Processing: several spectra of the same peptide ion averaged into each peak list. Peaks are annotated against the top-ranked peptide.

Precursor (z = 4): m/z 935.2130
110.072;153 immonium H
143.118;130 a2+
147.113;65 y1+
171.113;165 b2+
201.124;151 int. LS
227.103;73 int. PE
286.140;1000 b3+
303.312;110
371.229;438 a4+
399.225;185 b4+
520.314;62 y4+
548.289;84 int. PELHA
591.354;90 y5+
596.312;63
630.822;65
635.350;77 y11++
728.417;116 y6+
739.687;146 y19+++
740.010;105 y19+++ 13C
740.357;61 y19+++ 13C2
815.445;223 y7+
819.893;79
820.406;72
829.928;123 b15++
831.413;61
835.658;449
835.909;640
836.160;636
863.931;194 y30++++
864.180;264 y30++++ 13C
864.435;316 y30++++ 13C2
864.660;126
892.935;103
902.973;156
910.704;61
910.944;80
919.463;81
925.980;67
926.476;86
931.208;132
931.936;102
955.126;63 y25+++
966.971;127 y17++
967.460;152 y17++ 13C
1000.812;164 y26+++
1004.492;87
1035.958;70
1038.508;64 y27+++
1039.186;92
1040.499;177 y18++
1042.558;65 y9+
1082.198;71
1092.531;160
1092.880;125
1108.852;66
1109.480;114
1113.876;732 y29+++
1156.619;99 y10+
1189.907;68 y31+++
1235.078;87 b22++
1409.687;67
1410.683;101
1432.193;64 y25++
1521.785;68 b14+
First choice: VADIPELHAVSEFIHFAC[+57.0215]TSEDINNLSHALM[+15.9949]LK [99%]
Matched intensity: 60%; Order taken from the database: V1-A2, P5-E6, A9-I14, A17-D22, N25-L26, L30-L32

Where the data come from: Species sampled: Escherichia coli. Acquired with HCD fragmentation.